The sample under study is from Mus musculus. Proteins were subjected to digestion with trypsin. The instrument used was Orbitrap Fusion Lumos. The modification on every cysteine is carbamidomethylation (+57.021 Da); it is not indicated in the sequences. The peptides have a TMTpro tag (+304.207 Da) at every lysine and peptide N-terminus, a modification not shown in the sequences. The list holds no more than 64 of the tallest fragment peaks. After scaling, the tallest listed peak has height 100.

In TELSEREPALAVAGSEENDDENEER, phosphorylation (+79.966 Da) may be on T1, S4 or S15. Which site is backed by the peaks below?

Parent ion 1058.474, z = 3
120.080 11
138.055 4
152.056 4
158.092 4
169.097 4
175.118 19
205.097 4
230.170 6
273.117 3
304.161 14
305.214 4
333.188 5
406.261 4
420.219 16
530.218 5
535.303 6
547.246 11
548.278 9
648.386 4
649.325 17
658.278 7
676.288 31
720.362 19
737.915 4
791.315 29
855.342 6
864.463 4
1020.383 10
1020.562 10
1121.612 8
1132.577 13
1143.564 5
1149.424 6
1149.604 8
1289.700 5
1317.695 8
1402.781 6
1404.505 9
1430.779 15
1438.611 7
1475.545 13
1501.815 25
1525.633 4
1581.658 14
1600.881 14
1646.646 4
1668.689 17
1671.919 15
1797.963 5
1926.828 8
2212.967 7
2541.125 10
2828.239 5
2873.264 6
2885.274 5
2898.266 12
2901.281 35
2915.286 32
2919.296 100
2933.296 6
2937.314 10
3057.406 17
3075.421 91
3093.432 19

A fit to b10 at 1430.779, b11 at 1501.815 and b13 at 1671.919 is obtained with S15 and not with S4. Judged by b10 at 1430.779, b11 at 1501.815 and b13 at 1671.919, the fit is to S15 and not to T1. The modification is located at S15, i.e. TELSEREPALAVAGS[Phospho]EENDDENEER.

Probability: 0.99
Explained peaks:
- y5, 676.288
- y6, 791.315
- b11, 1501.815
- y1, 175.118
- b13, 1671.919
- b10, 1430.779
- b12, 1600.881
- y2, 304.161
- y13-H3PO4, 1475.545
- b7-NH3, 1132.577
- y4, 547.246
- b6, 1020.562
- y8, 1020.383
- y23-H3PO4, 2541.125
- y12-H3PO4, 1404.505
- b9, 1317.695
- y18-H3PO4, 1926.828
- b7, 1149.604
- a7, 1121.612
- y5-H2O, 658.278
- y9, 1149.424
- a10, 1402.781
- b2, 535.303
- b15-H3PO4, 1797.963
- y4-NH3, 530.218
- a9, 1289.700
- b5, 864.463
- cleaved tag, 305.214
- y1-NH3, 158.092
- b1, 406.261
- b3, 648.386
- internal PA, 169.097